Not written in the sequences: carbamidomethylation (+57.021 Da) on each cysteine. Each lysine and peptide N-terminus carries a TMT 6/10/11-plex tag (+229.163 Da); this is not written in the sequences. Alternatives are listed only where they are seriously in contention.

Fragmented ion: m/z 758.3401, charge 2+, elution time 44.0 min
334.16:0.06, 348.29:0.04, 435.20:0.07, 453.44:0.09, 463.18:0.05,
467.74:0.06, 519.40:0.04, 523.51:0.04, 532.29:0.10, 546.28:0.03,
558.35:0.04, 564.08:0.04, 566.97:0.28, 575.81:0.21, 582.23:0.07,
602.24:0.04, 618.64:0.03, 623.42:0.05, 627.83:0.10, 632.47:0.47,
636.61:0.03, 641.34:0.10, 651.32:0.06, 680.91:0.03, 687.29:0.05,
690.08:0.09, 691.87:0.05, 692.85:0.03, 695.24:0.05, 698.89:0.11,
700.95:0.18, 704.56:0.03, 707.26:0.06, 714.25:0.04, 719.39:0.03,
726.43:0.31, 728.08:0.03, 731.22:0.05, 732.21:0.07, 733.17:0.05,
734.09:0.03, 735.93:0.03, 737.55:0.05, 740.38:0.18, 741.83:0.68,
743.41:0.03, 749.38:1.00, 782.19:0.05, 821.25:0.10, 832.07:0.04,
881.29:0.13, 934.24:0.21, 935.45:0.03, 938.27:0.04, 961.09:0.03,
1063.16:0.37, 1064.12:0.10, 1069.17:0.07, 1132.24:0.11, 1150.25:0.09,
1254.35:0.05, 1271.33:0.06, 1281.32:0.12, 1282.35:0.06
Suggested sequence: DSSSTNLESMDT [secure]
Precursor mass error: +3.1 ppm | Matched intensity: 34% | Bonds covered: 6 of 11 | Organism: Homo sapiens | Precursor neutral mass: 1514.666 Da | Termini: one end was not made by the enzyme | Order not shown by the fragments: D1-T5, D11-T12
Identified fragments:
334.16:0.06 [n/a], 348.29:0.04 [n/a], 435.20:0.07 [n/a], 453.44:0.09 [n/a], 463.18:0.05 [n/a],
467.74:0.06 [n/a], 519.40:0.04 [n/a], 523.51:0.04 [n/a], 532.29:0.10 [n/a], 546.28:0.03 [n/a],
558.35:0.04 [n/a], 564.08:0.04 [y5-H2O], 566.97:0.28 [n/a], 575.81:0.21 [n/a], 582.23:0.07 [n/a],
602.24:0.04 [n/a], 618.64:0.03 [n/a], 623.42:0.05 [n/a], 627.83:0.10 [n/a], 632.47:0.47 [n/a],
636.61:0.03 [n/a], 641.34:0.10 [n/a], 651.32:0.06 [n/a], 680.91:0.03 [n/a], 687.29:0.05 [n/a],
690.08:0.09 [b5-NH3], 691.87:0.05 [n/a], 692.85:0.03 [n/a], 695.24:0.05 [y6], 698.89:0.11 [n/a],
700.95:0.18 [n/a], 704.56:0.03 [n/a], 707.26:0.06 [b5], 714.25:0.04 [n/a], 719.39:0.03 [n/a],
726.43:0.31 [n/a], 728.08:0.03 [n/a], 731.22:0.05 [n/a], 732.21:0.07 [n/a], 733.17:0.05 [n/a],
734.09:0.03 [n/a], 735.93:0.03 [n/a], 737.55:0.05 [n/a], 740.38:0.18 [n/a], 741.83:0.68 [n/a],
743.41:0.03 [n/a], 749.38:1.00 [prec-H2O++], 782.19:0.05 [n/a], 821.25:0.10 [b6], 832.07:0.04 [n/a],
881.29:0.13 [n/a], 934.24:0.21 [b7], 935.45:0.03 [n/a], 938.27:0.04 [n/a], 961.09:0.03 [n/a],
1063.16:0.37 [b8], 1064.12:0.10 [b8 isotope], 1069.17:0.07 [n/a], 1132.24:0.11 [b9-H2O], 1150.25:0.09 [b9],
1254.35:0.05 [n/a], 1271.33:0.06 [n/a], 1281.32:0.12 [b10], 1282.35:0.06 [b10 isotope]

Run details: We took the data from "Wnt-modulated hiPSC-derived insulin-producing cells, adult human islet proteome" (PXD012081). organism=Homo sapiens. Recorded for this sample: run type: fraction series; material: hiPSC-derived pancreatic endocrine cells and adult pancreatic islets (mixed in TMT pool); extract: basic pH reversed-phase peptide fraction. Cleaved with trypsin. Instrument = Orbitrap Fusion; fragmentation = CID. The fragment scans are low resolution (about ±0.5 m/z).